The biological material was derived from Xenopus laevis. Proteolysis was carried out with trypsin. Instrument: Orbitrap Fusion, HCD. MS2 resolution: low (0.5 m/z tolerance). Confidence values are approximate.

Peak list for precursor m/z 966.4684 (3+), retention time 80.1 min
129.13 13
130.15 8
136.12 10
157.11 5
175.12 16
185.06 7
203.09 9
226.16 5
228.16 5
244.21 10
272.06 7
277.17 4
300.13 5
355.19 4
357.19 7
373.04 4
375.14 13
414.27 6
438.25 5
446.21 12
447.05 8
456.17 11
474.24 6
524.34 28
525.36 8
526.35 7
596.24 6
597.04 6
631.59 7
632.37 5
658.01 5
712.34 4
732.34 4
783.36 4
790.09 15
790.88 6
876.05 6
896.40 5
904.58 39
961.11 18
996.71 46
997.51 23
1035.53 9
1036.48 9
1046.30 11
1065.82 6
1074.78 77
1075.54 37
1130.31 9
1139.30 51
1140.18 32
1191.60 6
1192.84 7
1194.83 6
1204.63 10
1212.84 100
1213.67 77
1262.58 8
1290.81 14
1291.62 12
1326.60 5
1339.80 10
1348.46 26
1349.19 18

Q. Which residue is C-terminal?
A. That is arginine (R).

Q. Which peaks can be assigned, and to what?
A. 136.12: imm. Y, 157.11: y1-H2O, 175.12: y1, 185.06: b2-H2O, 203.09: b2, 300.13: b3-H2O, 357.19: b4-H2O, 375.14: b4, 446.21: a5, 456.17: b5-H2O, 474.24: b5, 524.34: y4, 525.36: y4 M+1, 732.34: b7-H2O, 790.09: y13 2+, 876.05: y15 2+, 904.58: y16 2+, 961.11: y17 2+, 996.71: y18 2+, 1046.30: y19 2+, 1074.78: y20 2+, 1130.31: b22 2+ or y21-H2O 2+, 1139.30: y21 2+, 1204.63: b13, 1212.84: y22 2+, 1262.58: y23 2+, 1290.81: y24 2+, 1348.46: y25 2+

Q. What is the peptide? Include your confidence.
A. TTDGVFEGVAIGGDRYPGSTFMDHVLR
Posterior probability: 0.99

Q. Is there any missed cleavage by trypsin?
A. Missed cleavage count: 1; located after R15.